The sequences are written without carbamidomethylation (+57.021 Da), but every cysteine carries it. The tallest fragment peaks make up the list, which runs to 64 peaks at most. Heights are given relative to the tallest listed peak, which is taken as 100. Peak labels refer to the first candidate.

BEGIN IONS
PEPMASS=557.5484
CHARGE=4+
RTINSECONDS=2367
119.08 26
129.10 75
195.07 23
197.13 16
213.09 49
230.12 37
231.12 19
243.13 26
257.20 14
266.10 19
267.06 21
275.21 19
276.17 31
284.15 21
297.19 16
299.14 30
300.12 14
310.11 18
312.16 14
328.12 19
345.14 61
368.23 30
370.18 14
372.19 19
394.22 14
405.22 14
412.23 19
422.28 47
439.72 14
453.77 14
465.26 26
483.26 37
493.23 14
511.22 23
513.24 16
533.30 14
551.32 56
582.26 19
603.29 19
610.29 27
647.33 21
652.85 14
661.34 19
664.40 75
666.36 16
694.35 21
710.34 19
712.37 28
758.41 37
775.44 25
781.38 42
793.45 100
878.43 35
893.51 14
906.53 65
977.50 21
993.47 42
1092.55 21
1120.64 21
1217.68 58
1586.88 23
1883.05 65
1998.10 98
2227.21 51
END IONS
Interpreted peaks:
- y2 +KK, 275.21
- y3 +F, 422.28
- y4 +E, 551.32
- y4²⁺, 276.17
- y5 +I, 664.40
- y6 +E, 793.45
- y7 +L, 906.53
- y7²⁺, 453.77
- y9 +DV, 1120.64
- y10 +P, 1217.68
- y11²⁺ +S, 652.85
- y13²⁺ +PN, 758.41
- y14 +A, 1586.88
- y16²⁺ +AK, 893.51
- y17 +P, 1883.05
- y18 +D, 1998.10
- b2 +TQ, 230.12
- b3 +D, 345.14
- b5 +PA, 513.24
- b7 +KA, 712.37
- b8²⁺ +P, 405.22
- b13²⁺, 661.34
- b19³⁺, 694.35
- y1-H2O, 129.10
- y2-H2O, 257.20
- y4-H2O, 533.30
- y6-H2O, 775.44
- b2-NH3, 213.09
- b3-NH3, 328.12
- b6-H2O²⁺, 312.16
- b10-NH3, 993.47
- b12-NH3²⁺, 603.29
- internal LE, 243.13
- internal PAK, 297.19
- internal PNS, 299.14
- internal SPD, 300.12
- internal PAKA, 368.23
- internal APNS, 370.18
- internal EIE, 372.19
- internal DPAK, 412.23
- internal PNSPD, 511.22
- internal PNSPDV, 610.29
Best match: TQDPAKAPNSPDVLEIEFKK
Estimated confidence: firm, 99%
Formula: C99H159N25O33
Monoisotopic mass: 2226.1532 Da
Intensity explained: 73%
Cleavages seen: 17 of 19
Residues whose order the peaks leave open: T1-Q2, D12-V13

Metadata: The enzyme used for digestion was trypsin.